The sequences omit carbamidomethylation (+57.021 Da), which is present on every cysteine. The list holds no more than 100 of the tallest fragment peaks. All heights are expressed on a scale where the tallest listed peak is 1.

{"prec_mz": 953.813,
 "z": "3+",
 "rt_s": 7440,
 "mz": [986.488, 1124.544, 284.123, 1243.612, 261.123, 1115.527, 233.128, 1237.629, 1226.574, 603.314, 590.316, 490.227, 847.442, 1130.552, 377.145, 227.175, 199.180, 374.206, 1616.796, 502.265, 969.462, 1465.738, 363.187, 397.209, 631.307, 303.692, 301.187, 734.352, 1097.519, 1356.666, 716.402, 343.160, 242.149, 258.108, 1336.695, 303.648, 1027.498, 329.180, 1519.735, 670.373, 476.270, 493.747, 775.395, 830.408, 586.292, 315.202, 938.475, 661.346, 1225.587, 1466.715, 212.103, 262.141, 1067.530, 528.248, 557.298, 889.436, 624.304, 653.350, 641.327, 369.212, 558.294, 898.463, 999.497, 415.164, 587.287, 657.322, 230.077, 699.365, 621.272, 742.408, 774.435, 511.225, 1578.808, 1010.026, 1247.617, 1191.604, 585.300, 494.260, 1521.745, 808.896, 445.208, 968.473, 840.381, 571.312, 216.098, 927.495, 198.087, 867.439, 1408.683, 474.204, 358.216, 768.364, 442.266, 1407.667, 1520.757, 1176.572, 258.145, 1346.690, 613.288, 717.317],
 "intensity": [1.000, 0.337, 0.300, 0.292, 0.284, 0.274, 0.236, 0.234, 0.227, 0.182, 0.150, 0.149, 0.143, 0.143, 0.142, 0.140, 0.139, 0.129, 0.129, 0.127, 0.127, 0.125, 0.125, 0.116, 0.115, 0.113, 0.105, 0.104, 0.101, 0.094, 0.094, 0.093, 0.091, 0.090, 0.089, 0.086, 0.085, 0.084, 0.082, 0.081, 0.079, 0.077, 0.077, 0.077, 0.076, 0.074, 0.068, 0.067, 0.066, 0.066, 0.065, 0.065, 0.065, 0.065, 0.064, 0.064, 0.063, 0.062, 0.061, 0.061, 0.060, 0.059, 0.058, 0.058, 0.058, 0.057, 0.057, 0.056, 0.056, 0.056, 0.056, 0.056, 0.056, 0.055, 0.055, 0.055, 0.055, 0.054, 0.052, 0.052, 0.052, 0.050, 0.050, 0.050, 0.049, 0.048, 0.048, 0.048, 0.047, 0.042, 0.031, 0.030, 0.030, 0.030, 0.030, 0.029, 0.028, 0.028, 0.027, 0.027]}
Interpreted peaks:
262.141 → y(2)
363.187 → y(3)
476.270 → y(4)
590.316 → y(5)
661.346 → y(6)
775.395 → y(7)
889.436 → y(8)
986.488 → y(9)
493.747 → y(9)^2
1115.527 → y(10)
1356.666 → y(12)
1519.735 → y(13)
1616.796 → y(14)
808.896 → y(14)^2
227.175 → b(2)
603.314 → b(5)
716.402 → b(6)
847.442 → b(7)
1130.552 → b(10)
968.473 → y(9)-18
969.462 → y(9)-17
1097.519 → y(10)-18
1225.587 → y(11)-18
1226.574 → y(11)-17
613.288 → y(11)-18^2
585.300 → b(5)-18
586.292 → b(5)-17
699.365 → b(6)-17
830.408 → b(7)-17
199.180 → a(2)
212.103 → internal PN
230.077 → internal ND
233.128 → internal PY-28
242.149 → internal LQ
258.108 → internal QE
261.123 → internal PY
284.123 → internal PAD
329.180 → internal NLT
343.160 → internal NDI
374.206 → internal LPY
377.145 → internal FND
397.209 → internal PADL
415.164 → internal MPAD
474.204 → internal NDIM
490.227 → internal LFND
494.260 → internal PADLP
502.265 → internal PYLQ
511.225 → internal PNNAN
631.307 → internal PYLQE
657.322 → internal PADLPY
Assignment: ILFNDIMPADLPYLQEPNNANLTDK [99%]
PTMs: none | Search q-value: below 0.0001 | Species: Streptococcus mutans

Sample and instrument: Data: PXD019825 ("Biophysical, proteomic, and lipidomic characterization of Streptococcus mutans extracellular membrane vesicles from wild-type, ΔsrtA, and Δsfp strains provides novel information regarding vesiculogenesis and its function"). Sample species: Streptococcus mutans serotype C. Streptococcus mutans wild type and deletion mutants of sortase A and the 4'-phosphopantetheinyl transferase Sfp were compared. These runs are the proteomes of cytoplasmic membrane preparations from each strain. The design tests how the gene deletions change the membrane proteome. Experimental condition: material: cytoplasmic membrane; medium: Terleckyj defined medium; genotype: wild type. Protease used: trypsin. Data acquired on Q Exactive HF.